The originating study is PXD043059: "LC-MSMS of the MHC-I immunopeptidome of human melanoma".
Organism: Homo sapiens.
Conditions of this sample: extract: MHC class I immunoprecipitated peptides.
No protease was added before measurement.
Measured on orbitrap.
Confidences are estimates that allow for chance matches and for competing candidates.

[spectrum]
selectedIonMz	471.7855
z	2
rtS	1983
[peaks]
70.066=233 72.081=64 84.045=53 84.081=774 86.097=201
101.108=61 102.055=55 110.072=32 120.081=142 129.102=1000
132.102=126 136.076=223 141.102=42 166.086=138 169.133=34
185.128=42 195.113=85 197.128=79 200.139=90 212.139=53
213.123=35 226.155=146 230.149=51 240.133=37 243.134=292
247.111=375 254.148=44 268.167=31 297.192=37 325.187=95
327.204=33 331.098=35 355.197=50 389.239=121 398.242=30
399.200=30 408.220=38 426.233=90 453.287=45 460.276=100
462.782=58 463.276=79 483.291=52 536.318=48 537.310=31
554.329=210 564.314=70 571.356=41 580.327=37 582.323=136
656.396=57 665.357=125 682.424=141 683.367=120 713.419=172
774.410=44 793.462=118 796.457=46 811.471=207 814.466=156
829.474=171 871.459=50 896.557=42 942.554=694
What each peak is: 132.102 (y1) | 389.239 (y3) | 460.276 (y4) | 656.396 (y6) | 713.419 (y7) | 814.466 (y8) | 230.149 (b2) | 483.291 (b5) | 554.329 (b6) | 682.424 (b7) | 811.471 (b8) | 243.134 (y2-H2O) | 796.457 (y8-H2O) | 212.139 (b2-H2O) | 213.123 (b2-NH3) | 536.318 (b6-H2O) | 793.462 (b8-H2O) | 101.108 (a1) | 462.782 (parent-H2O^2+) | 463.276 (parent-NH3^2+) | 254.148 (int. GPV) | 268.167 (int. PVA) | 325.187 (int. GPVA) | 355.197 (int. TGPV) | 70.066 (imm. P) | 72.081 (imm. V) | 84.045 (imm. E-H2O) | 84.081 (imm. K-NH3) | 86.097 (imm. L/I) | 102.055 (imm. E)
Leading candidate: KTGPVAKEL
Conf.: 0.99
Other candidates: none in contention
Modifications: none
Monoisotopic mass: 941.5546 Da
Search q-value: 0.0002
Source protein: Adenylyl cyclase-associated protein 1 (CAP1, Q01518)
Position in protein: 209-217
Neutral mass: 941.556 Da
Order taken from the database: P4-V5